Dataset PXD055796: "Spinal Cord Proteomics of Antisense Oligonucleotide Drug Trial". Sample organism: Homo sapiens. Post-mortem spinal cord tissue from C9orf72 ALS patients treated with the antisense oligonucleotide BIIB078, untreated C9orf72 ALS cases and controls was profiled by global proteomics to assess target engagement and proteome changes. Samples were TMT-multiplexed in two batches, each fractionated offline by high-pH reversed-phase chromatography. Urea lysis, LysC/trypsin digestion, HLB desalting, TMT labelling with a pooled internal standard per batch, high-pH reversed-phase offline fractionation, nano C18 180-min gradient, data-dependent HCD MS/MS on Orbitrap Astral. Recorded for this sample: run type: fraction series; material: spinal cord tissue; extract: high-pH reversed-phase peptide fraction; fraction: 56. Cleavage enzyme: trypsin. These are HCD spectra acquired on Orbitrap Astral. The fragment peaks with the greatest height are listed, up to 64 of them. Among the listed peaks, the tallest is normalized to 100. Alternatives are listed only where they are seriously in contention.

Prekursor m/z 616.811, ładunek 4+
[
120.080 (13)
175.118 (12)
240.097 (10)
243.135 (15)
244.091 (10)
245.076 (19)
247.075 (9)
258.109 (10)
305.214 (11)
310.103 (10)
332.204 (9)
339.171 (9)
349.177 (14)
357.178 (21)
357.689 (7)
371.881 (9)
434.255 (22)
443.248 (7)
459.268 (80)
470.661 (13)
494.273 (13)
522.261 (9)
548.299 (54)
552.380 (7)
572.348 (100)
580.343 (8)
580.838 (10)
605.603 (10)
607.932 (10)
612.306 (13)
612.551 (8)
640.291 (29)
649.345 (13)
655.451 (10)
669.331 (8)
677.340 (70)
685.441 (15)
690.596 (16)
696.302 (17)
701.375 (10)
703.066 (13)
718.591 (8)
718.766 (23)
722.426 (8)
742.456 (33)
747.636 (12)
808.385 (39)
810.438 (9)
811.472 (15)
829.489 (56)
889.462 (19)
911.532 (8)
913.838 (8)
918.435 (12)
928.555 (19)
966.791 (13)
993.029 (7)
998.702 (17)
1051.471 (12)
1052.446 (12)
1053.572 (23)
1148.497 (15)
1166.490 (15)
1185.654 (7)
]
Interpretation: (+304.21)-ENEMDENLEQVSGIIGNLR
Chance of being right: 99%
Modifications: a TMTpro tag on the N-terminus | Formula: C96[13C]7H171N27[15N]2O38S | Protein: Synaptosomal-associated protein 25 (SNAP25, P60880) | Protein's organism: Homo sapiens | Order not fixed by the main ion series: D5-E6, E9-Q10, G16-L18
Peak labels: y1 = 175.118, y4 = 459.268, y5 = 572.348, y6 = 685.441, y7 = 742.456, y8 = 829.489, y9 = 928.555, y11 = 1185.654, b1 = 434.255, b2 = 548.299, b3 = 677.340, b4 = 808.385, b6 = 1052.446, b7 = 1166.490, y8-H2O = 811.472, y9-NH3 = 911.532, a3 = 649.345, precursor-H2O++++ = 612.306, precursor-NH3++++ = 612.551, int. EQ-H2O = 240.097, int. LE = 243.135, int. NE = 244.091, int. DE = 245.076, int. MD = 247.075, int. EQ = 258.109, int. ENL = 357.178, tag ion = 305.214